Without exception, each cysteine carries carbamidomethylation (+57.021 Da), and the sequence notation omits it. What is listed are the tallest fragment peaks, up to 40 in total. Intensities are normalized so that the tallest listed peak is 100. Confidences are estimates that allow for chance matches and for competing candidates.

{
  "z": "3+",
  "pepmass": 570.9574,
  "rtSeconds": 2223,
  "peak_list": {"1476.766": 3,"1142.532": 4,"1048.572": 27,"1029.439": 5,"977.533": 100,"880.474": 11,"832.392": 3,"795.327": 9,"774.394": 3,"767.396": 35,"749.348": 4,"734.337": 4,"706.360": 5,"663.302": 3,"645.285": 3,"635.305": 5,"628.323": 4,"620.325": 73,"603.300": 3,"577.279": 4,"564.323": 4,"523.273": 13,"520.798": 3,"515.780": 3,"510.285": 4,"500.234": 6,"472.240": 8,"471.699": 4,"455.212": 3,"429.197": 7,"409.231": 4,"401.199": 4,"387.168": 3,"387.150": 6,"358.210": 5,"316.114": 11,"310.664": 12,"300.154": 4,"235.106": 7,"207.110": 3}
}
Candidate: YAAEDLAPLFPNHPR (0.99)
Formula: C79H115N21O22
Precursor mass error: -1.3 ppm
Intensity explained: 81%
Cleavages seen: 9 of 14
Protein: Triphosphate tunnel metalloenzyme family protein (CCNA_03637, A0A0H3CDM4)
Species: Caulobacter vibrioides
Observed mass: 1709.850 Da
Fragment annotation:
a2: 207.110
b2: 235.106
internal DLA: 300.154
y5(2+): 310.664
internal AED: 316.114
internal PLF: 358.210
internal AAED: 387.150
y3: 409.231
internal AEDL: 429.197
y4: 523.273
y5-NH3: 603.300
y5: 620.325
a6: 635.305
b6-H2O: 645.285
b6: 663.302
b7: 734.337
y6: 767.396
y14(2+): 774.394
y7: 880.474
y8: 977.533
y9: 1048.572
y13: 1476.766

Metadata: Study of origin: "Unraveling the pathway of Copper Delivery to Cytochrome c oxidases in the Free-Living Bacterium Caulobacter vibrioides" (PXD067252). The material is from Caulobacter vibrioides NA1000. Conditions of this sample: strain: NA1000; material: whole cells. Protease for the digest: trypsin. Acquisition was done on timsTOF Pro.